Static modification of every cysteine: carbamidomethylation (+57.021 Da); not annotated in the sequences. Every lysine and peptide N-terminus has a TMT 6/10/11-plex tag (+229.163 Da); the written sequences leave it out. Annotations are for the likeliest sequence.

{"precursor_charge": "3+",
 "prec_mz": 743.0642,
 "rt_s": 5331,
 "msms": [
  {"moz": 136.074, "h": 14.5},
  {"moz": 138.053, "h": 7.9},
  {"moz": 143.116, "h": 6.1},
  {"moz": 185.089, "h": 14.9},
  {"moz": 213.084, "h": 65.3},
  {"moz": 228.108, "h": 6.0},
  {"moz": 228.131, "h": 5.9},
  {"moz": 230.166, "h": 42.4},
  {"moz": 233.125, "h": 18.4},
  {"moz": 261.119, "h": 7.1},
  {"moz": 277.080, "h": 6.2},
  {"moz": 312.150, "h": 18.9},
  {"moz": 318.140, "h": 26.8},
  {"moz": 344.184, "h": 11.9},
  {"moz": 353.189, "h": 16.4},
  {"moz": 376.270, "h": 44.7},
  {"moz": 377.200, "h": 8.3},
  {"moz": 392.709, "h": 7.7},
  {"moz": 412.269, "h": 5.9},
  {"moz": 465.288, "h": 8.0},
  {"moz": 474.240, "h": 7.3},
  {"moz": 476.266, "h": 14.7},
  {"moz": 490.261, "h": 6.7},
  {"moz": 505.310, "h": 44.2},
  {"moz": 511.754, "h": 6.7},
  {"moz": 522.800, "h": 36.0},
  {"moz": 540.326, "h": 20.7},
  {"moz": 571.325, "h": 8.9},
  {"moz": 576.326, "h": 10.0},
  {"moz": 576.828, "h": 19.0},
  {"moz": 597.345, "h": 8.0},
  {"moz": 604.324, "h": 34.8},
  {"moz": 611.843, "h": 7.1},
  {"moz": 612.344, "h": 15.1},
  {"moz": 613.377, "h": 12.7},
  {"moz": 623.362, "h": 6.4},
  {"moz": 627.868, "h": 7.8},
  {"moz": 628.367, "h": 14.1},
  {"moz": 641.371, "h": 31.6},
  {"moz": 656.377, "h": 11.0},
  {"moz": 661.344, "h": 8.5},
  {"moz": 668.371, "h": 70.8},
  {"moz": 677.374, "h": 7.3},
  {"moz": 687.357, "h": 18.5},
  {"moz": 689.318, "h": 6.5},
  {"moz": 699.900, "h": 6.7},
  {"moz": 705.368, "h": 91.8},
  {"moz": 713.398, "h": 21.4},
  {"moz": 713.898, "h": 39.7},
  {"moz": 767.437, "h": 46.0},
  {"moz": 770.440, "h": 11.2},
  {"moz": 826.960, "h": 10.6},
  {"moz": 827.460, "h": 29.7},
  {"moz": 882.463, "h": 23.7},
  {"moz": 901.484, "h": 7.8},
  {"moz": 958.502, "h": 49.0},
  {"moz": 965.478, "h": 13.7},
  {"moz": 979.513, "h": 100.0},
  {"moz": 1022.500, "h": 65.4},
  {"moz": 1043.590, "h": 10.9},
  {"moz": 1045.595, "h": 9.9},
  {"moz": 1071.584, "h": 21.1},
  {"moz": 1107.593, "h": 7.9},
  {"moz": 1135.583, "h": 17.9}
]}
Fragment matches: imm. Y = 136.074; internal-PD-CO = 185.089; internal-PD = 213.084; internal-VQ = 228.131; cleaved tag = 230.166; internal-PY-CO = 233.125; internal-PY = 261.119; internal-PDV = 312.150; internal-PYG = 318.140; y1 = 376.270; b1 = 377.200; b2-CH4SO = 412.269; b2 = 476.266; y6++ = 490.261; y2 = 505.310; b3-CH4SO = 540.326; a3 = 576.326; b3 = 604.324; b4-CH4SO = 641.371; y3 = 668.371; a4 = 677.374; b4-H2O = 687.357; b4 = 705.368; y4 = 767.437; y5 = 882.463; b6-CH4SO = 901.484; b7-CH4SO = 958.502; b6 = 965.478; y6 = 979.513; b7 = 1022.500; b8-CH4SO = 1071.584; a8 = 1107.593; b8 = 1135.583
Proposed sequence: M(+15.99)VQTPYGIIPDVYEK
Certainty: 99%
Lower-ranked matches: none in contention
PTMs: oxidation on M1 | Error: -13.6 ppm | Intensity explained: 72% | Cleavages seen: 13 of 14 | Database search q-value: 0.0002 | Source protein: Dual specificity protein phosphatase 14 (Dusp14, Q9JLY7) | Protein's organism: Mus musculus | Residues whose order the peaks leave open: P5-Y6

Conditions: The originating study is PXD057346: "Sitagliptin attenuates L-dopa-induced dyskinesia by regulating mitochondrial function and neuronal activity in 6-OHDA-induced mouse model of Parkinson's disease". The biological material was derived from Mus musculus. Experimental condition: run type: fraction series; material: striatum; mixed conditions: vehicle + L-dopa and sitagliptin + L-dopa; fraction: fraction 09. enzyme=trypsin. Instrument: Orbitrap Exploris 240, HCD.